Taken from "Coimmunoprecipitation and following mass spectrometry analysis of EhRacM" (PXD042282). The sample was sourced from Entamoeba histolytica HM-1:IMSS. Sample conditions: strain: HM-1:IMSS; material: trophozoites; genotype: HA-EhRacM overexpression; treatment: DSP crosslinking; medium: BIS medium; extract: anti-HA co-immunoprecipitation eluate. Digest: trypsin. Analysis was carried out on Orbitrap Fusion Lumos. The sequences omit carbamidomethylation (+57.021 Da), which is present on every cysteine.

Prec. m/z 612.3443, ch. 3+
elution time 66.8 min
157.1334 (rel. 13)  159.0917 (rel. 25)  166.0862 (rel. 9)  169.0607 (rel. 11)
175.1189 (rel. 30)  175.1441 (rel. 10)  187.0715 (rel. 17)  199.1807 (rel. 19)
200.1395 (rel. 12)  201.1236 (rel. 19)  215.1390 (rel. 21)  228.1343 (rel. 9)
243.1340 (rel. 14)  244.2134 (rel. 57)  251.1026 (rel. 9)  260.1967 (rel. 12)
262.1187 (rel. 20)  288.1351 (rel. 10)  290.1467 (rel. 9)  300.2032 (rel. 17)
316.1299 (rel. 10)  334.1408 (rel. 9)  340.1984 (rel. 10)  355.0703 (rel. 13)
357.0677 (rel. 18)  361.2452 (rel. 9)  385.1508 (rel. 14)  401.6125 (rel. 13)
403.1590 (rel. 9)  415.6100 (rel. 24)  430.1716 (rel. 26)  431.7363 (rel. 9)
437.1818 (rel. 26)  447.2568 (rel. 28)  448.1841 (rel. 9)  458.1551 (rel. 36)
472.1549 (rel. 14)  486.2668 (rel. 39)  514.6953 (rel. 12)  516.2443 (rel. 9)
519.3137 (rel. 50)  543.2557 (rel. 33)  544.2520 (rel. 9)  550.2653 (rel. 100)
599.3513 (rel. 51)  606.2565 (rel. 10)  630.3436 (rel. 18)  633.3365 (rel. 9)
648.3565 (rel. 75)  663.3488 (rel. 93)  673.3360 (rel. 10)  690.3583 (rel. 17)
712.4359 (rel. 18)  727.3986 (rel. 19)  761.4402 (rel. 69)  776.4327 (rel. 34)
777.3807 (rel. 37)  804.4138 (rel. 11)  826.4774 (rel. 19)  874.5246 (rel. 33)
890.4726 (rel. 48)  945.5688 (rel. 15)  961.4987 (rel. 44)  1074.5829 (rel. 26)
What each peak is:
260.20 → y_2 +LK
361.25 → y_3 +T
519.31 → y_5 +GT
648.36 → y_6 +E
761.44 → y_7 +L
874.52 → y_8 +L
945.57 → y_9 +A
727.40 → b_6
961.50 → b_8 +YA
1074.58 → b_9 +L
630.34 → y_6-H2O
Candidates, best first:
1) IKELQDYALLEGTTLK, probability 0.98
Monoisotopic mass: 1834.0088 Da; Precursor error: +1.2 ppm; Explained intensity: 24%; Order not fixed by the main ion series: I1-D6, G12-T13, L15-K16
Apparently also in the isolation window: EGFNLIIM[+15.9949]DR, 2+, precursor 612.31. Ions: y_1 175.12, b_2 187.07, y_2 290.15, b_3 334.14, y_3 437.18, b_4 448.18, y_4 550.27, y_5 663.35, y_6 776.43, y_7 890.47